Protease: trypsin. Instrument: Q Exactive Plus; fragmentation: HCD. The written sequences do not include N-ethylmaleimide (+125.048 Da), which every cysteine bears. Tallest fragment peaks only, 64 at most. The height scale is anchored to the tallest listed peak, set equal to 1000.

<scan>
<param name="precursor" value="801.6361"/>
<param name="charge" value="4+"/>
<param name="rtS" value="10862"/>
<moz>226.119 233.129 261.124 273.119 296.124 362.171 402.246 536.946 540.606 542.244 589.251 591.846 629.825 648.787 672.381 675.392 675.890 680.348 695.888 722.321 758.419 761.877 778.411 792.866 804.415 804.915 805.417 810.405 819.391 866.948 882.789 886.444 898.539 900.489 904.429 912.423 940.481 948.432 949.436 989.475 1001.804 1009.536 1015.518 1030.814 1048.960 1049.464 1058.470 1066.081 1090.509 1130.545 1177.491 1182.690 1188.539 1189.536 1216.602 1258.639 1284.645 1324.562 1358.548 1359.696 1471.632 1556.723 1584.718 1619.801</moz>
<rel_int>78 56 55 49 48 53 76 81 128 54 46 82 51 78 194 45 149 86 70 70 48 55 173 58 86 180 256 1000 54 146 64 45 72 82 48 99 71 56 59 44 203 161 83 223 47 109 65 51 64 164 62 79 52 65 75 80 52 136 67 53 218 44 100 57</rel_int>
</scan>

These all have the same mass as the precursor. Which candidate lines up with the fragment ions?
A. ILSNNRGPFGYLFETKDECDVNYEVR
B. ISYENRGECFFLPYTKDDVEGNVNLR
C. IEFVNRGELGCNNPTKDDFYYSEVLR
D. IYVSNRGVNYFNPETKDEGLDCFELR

B = ISYENRGECFFLPYTKDDVEGNVNLR. A count of matched b and y ions gives 3 for A, 25 for B, 1 for C and 1 for D.

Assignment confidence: 0.99
Ion assignments:
233.129,int(PY-28)
261.124,int(PY)
362.171,int(PYT)
402.246,y3
540.606,y14(3+)
589.251,b9(2+)
629.825,y11(2+)
672.381,y6
680.348,y12(2+)
761.877,y13(2+)
792.866,b12(2+)
810.405,y14(2+)
866.948,y15(2+)
900.489,y8
904.429,y22(3+)
940.481,y16(2+)
949.436,b8
1001.804,y24(3+)
1015.518,y9
1030.814,y25(3+)
1130.545,y10
1177.491,b9
1258.639,y11
1324.562,b10
1359.696,y12
1471.632,b11
1556.723,a12
1584.718,b12
1619.801,y14